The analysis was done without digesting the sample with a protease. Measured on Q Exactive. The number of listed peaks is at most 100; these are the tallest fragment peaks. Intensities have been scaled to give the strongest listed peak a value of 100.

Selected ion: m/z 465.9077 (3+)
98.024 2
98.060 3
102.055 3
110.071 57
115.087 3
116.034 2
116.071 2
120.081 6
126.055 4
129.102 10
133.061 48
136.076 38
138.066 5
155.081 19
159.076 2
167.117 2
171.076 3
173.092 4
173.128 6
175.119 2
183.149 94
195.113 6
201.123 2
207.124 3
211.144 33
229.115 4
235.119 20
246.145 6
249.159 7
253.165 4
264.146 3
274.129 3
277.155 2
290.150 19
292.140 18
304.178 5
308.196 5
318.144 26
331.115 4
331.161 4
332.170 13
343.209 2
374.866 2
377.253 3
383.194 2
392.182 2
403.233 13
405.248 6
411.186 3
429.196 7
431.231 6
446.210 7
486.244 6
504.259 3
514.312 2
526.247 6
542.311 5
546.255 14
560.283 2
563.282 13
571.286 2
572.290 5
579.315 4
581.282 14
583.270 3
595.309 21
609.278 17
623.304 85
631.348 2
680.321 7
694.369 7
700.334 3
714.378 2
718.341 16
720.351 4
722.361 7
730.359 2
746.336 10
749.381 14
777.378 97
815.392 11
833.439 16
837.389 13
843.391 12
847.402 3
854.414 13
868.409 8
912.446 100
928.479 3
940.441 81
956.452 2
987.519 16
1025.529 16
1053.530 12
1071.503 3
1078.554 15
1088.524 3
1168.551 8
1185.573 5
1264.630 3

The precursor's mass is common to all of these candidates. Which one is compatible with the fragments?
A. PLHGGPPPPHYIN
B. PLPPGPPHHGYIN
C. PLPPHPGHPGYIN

The answer is PLPPHPGHPGYIN, option C.

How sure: 90%
Assigned peaks: 133.06: y1, 246.15: y2, 563.28: y5, 700.33: y6, 854.41: y8, 1088.52: y10, 1185.57: y11, 211.14: b2, 308.20: b3, 405.25: b4, 542.31: b5, 833.44: b8, 987.52: b10, 116.03: y1-NH3, 229.12: y2-NH3, 392.18: y3-NH3, 546.26: y5-NH3, 837.39: y8-NH3, 1071.50: y10-NH3, 1168.55: y11-NH3, 183.15: a2, 377.25: a4, 514.31: a5, 292.14: internal-HPG, 318.14: internal-PGY, 332.17: internal-PPH, 429.20: internal-HPGH, 431.23: internal-PGYI, 486.24: internal-PPHPG, 526.25: internal-PHPGH, 609.28: internal-PGHPGY, 623.30: internal-PPHPGH, 110.07: imm H, 136.08: imm Y